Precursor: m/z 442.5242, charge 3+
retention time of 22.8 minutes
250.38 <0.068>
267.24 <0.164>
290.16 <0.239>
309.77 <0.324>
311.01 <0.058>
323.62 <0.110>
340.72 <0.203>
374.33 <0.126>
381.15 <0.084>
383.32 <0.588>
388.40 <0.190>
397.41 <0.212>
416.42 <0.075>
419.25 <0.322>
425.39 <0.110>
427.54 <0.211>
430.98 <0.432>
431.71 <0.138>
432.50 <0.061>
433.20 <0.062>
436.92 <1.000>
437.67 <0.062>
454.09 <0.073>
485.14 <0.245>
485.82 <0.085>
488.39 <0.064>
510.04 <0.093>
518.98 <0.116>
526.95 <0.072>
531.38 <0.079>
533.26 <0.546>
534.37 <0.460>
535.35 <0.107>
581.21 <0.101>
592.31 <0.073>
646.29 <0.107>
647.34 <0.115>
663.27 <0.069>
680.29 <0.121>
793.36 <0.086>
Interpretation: TEHMFFNEDR, 99%
Theoretical neutral mass: 1324.5506 Da
Bonds covered: 4 of 9
Observed mass: 1324.551 Da
Order not fixed by the main ion series: T1-F5, D9-R10
Interpreted peaks:
m/z 267.24: y4²⁺
m/z 290.16: y2
m/z 323.62: b5²⁺
m/z 340.72: y5²⁺
m/z 388.40: b6-H2O²⁺
m/z 397.41: b6²⁺
m/z 419.25: y3
m/z 436.92: parent-H2O³⁺
m/z 454.09: b7²⁺
m/z 518.98: b8²⁺
m/z 533.26: y4
m/z 646.29: b5
m/z 663.27: y5-NH3
m/z 680.29: y5
m/z 793.36: b6

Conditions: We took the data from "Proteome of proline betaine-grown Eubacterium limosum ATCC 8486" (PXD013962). Biological source: Eubacterium limosum. The study asks which enzymes let the human gut acetogen Eubacterium limosum demethylate proline betaine to N-methyl proline. Cells grown on defined medium with proline betaine were profiled by proteomics, and the proteomes were compared with lactate-grown cells to find the proline betaine:tetrahydrofolate methyltransferase system. Anaerobic cultures harvested at OD600 0.45; cryogrinding, RIPA and urea/thiourea lysis, TCA precipitation, trypsin digestion; 2D LC (high-pH C18, 8 fractions, then low-pH C18) on Orbitrap Fusion with CID/ETD ion-trap MS2. Digestion was done with trypsin. The instrument used was Orbitrap Fusion. Fragment tolerance: 0.5 m/z.